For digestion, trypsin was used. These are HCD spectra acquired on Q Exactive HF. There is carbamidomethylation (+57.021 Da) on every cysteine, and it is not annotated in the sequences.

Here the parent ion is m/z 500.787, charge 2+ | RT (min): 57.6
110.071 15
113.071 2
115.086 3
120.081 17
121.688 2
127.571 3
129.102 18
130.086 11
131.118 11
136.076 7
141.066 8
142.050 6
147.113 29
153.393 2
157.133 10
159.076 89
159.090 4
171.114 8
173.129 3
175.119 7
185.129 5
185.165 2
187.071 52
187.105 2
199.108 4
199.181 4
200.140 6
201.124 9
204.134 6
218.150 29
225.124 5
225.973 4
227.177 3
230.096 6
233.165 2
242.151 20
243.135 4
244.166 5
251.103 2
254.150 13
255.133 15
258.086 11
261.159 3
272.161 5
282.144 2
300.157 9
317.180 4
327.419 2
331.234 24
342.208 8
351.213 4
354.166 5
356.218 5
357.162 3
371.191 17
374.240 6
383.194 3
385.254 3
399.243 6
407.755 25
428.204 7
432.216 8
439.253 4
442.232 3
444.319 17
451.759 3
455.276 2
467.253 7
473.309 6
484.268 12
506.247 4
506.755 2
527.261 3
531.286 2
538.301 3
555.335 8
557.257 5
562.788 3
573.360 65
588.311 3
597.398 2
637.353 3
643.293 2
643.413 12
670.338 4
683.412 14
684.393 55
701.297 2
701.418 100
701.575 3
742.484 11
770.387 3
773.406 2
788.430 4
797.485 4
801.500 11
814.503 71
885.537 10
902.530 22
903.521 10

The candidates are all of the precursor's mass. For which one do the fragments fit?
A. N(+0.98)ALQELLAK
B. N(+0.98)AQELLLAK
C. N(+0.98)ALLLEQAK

(A)
Per candidate, the matched b and y ions number 14 for A, 10 for B and 9 for C.

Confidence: 99%
Marked peaks:
- 147.113: y1
- 218.150: y2
- 331.234: y3
- 444.319: y4
- 573.360: y5
- 701.418: y6
- 351.213: y6²⁺
- 814.503: y7
- 407.755: y7²⁺
- 885.537: y8
- 187.071: b2
- 300.157: b3
- 557.257: b5
- 670.338: b6
- 129.102: y1-H2O
- 130.086: y1-NH3
- 200.140: y2-H2O
- 201.124: y2-NH3
- 683.412: y6-H2O
- 684.393: y6-NH3
- 342.208: y6-H2O²⁺
- 399.243: y7-NH3²⁺
- 282.144: b3-H2O
- 159.076: a2
- 272.161: a3
- 157.133: int AL-CO
- 185.129: int AL
- 199.181: int LL-CO
- 225.124: int EL-H2O
- 227.177: int LL
- 242.151: int LQ
- 243.135: int EL
- 356.218: int ELL
- 371.191: int LQE
- 442.232: int ALQE